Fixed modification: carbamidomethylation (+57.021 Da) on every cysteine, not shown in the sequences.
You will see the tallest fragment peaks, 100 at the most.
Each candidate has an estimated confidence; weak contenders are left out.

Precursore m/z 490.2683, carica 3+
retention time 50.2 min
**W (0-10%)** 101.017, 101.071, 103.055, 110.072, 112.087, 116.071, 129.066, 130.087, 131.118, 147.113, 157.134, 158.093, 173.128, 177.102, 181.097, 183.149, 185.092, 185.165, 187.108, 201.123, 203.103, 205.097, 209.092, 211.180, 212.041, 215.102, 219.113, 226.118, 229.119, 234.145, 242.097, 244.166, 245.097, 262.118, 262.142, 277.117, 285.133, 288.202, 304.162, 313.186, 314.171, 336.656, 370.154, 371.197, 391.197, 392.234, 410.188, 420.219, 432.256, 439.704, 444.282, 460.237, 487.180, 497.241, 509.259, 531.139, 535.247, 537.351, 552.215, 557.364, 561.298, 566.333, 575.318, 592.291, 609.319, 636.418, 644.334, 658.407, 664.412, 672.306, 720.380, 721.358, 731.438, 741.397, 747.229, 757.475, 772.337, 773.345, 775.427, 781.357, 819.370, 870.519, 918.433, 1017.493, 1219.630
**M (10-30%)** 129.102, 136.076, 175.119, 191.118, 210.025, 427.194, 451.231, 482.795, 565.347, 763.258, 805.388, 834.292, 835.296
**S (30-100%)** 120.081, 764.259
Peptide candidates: {"RTPPIVPM[+15.9949]ESGLR": "90%"}
Calculated mass: 1467.7868 Da
Mass error: -2.5 ppm
Bonds covered: 6 of 12
Source protein: GH14048p (anon-WO0140519.212, Q9VE97)
Position in protein: 120-132
Protein's organism: Drosophila melanogaster
Precursor neutral mass: 1467.783 Da
Stretches of unproven order: R1-I5, P7-M8, S10-G11
What each peak is: y1 (175.12), y7 (805.39), b5 (565.35), b6 (664.41), a5 (537.35), a6 (636.42), y6-CH4SO (644.33), immonium R-NH3 (112.09), y2 (288.20), y4 (432.26), y5 (561.30), y1-NH3 (158.09)

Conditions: The biological material was derived from Drosophila melanogaster. Sample conditions: strain: w1118; material: sperm from seminal vesicles; time: 7 days old; medium: cornmeal medium. The protease used was trypsin. Instrument | Q Exactive.